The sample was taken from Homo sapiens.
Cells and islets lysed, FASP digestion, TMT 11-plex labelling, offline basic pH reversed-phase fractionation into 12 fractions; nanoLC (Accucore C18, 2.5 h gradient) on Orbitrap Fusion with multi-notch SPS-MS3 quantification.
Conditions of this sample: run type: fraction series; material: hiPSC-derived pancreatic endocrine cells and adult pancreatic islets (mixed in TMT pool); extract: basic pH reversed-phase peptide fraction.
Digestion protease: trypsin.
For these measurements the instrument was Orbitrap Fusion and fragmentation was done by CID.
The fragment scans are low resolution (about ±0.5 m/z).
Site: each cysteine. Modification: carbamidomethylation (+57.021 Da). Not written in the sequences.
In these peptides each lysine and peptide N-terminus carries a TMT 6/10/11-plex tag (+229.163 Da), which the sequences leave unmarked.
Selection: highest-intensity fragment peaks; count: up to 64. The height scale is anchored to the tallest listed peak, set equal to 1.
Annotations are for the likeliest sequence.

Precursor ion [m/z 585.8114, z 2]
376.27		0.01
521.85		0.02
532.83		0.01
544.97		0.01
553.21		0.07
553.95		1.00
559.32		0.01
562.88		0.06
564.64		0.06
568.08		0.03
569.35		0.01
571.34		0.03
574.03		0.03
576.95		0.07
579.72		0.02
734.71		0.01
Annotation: 576.95: precursor-18^2
Putative peptide: SM[Oxidation]SFQGIR
Posterior probability: 60%
Neutral mass: 1169.608 Da